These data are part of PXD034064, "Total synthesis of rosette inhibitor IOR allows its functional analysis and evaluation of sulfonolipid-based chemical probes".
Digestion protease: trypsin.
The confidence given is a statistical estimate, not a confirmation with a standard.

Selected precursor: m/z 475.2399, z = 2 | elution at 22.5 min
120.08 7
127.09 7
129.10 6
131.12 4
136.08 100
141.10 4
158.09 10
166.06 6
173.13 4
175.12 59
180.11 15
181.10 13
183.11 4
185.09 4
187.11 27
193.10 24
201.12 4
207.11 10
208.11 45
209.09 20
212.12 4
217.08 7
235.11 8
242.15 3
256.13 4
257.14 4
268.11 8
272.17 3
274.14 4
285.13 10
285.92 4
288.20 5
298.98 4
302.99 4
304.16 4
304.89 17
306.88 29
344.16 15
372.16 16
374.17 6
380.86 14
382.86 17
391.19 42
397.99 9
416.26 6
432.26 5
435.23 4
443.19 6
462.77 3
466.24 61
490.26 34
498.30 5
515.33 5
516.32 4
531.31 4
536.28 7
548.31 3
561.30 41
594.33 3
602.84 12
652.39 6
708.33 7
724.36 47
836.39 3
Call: QPYAVSER, probability 99%
Molecular formula: C41H64N12O14 | Calculated monoisotopic mass: 948.4665 Da | Precursor error: -1.3 ppm | Matched intensity: 61% | From protein: Ras2 (PTSG_04610, F2U7X6) | Residues: 50-57 | Organism: Salpingoeca rosetta | Order taken from the database: Q1-P2
Peak labels: immonium Y = 136.08 | y1-NH3 = 158.09 | y1 = 175.12 | int VS = 187.11 | int YA-CO = 207.11 | b2-H2O = 208.11 | b2-NH3 = 209.09 | int SE = 217.08 | int YA = 235.11 | y2 = 304.16 | b3-NH3 = 372.16 | y3-NH3 = 374.17 | y3 = 391.19 | b4-NH3 = 443.19 | p-H2O(2+) = 466.24 | y4 = 490.26 | y5 = 561.30 | y6 = 724.36